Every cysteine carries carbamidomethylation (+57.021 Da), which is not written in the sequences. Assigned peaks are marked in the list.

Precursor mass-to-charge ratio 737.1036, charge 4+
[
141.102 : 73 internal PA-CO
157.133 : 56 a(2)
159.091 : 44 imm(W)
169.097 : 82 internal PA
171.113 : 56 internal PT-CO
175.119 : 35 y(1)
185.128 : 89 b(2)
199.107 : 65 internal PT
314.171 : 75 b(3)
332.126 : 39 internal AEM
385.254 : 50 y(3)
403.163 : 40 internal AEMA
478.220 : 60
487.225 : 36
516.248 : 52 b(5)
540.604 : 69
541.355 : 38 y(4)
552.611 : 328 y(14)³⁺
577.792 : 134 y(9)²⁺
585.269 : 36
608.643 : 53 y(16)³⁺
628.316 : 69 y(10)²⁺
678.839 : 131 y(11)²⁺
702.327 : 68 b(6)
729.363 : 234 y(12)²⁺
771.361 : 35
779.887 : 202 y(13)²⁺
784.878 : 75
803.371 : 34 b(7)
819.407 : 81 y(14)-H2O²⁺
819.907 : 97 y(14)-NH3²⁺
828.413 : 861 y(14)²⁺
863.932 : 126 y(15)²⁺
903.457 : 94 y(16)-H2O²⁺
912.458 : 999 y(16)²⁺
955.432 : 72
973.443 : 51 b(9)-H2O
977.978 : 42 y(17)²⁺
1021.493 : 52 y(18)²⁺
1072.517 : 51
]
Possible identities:
#1 LAEMAWTTSMPAPTTTTPEEEERPLR, 0.99
Modified residues: none
Molecular formula: C126H201N33O44S2
Share of listed intensity explained: 91%
Observed mass: 2944.385 Da

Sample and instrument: Source organism: Homo sapiens. Proteins were subjected to digestion with trypsin. Spectra were acquired by HCD fragmentation.